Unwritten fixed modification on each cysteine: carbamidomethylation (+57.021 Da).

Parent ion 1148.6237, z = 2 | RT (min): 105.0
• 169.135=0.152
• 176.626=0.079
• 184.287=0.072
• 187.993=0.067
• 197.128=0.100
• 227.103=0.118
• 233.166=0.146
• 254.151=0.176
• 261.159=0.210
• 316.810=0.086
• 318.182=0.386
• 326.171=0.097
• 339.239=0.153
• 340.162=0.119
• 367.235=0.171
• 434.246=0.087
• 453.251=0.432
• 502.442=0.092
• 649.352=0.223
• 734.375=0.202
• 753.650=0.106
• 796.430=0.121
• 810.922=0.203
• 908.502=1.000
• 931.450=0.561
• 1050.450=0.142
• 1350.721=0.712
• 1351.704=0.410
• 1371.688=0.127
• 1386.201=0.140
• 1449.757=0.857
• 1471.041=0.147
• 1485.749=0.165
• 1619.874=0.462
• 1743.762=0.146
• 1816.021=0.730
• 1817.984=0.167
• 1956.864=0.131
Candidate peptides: {"IFGYPVGIVGNNGVLFSESAKK": "90%"}
Mods: none | Elemental formula: C107H166N26O30 | Calculated monoisotopic mass: 2295.2263 Da | Bonds covered: 9 of 21 | From protein: Methylcrotonoyl-CoA carboxylase beta chain, mitochondrial (MCCC2, Q9HCC0) | Location: 362-383 | Organism: Homo sapiens | Measured neutral mass: 2295.233 Da | Residues whose order the peaks leave open: I1-F2, P5-V6, G10-L15, S17-K22
Ions assigned:
• 169.135=0.152 "int(PV-CO)"
• 176.626=0.079 "?"
• 184.287=0.072 "?"
• 187.993=0.067 "?"
• 197.128=0.100 "int(PV)"
• 227.103=0.118 "?"
• 233.166=0.146 "a2"
• 254.151=0.176 "int(PVG)"
• 261.159=0.210 "b2"
• 316.810=0.086 "?"
• 318.182=0.386 "b3"
• 326.171=0.097 "?"
• 339.239=0.153 "?"
• 340.162=0.119 "?"
• 367.235=0.171 "int(PVGI)"
• 434.246=0.087 "?"
• 453.251=0.432 "?"
• 502.442=0.092 "?"
• 649.352=0.223 "y6"
• 734.375=0.202 "b7"
• 753.650=0.106 "?"
• 796.430=0.121 "y7"
• 810.922=0.203 "?"
• 908.502=1.000 "y18²⁺"
• 931.450=0.561 "?"
• 1050.450=0.142 "?"
• 1350.721=0.712 "y13"
• 1351.704=0.410 "?"
• 1371.688=0.127 "?"
• 1386.201=0.140 "?"
• 1449.757=0.857 "y14"
• 1471.041=0.147 "?"
• 1485.749=0.165 "?"
• 1619.874=0.462 "y16"
• 1743.762=0.146 "?"
• 1816.021=0.730 "y18"
• 1817.984=0.167 "?"
• 1956.864=0.131 "?"

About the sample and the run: The sample was taken from Homo sapiens. Digest: trypsin. MS2 fragmentation method: HCD.